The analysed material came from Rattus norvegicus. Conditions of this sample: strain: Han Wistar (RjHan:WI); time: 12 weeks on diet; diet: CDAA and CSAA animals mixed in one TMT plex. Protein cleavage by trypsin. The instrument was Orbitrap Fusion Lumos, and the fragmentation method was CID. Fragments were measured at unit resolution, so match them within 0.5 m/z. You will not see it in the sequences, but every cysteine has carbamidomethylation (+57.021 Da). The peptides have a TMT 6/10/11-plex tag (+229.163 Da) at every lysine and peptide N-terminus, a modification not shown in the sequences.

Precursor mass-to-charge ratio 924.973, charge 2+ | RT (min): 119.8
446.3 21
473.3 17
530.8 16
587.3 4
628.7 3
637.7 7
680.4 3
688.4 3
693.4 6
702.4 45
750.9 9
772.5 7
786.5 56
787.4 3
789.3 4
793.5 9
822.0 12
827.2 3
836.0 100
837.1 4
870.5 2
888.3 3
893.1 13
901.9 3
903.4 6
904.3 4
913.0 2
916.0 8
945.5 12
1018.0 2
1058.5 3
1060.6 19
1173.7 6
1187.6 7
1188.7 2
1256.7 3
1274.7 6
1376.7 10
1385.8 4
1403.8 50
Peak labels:
446.3 → y4
789.3 → y7 +ITE
1376.7 → y10 +KDD
473.3 → b3 +AGD
945.5 → b5 +KD
1060.6 → b6 +D
530.8 → b6(2+)
1173.7 → b7 +I
1274.7 → b8 +T
1403.8 → b9 +E
702.4 → b9(2+)
750.9 → b10(2+) +P
786.5 → b11(2+) +A
836.0 → b12(2+) +V
1256.7 → b8-18
1385.8 → b9-18
916.0 → prec-18(2+)
Peptide candidates:
#1 AGDKDDITEPAVC: secure, 99%
Formula: C72[13C]8H131N17[15N]2O28S
Theoretical neutral mass: 1847.9341 Da
Share of listed intensity explained: 77%
Source protein: Junction plakoglobin (Jup, Q6P0K8)
Observed mass: 1847.931 Da
Peptide ends: one end was not made by the enzyme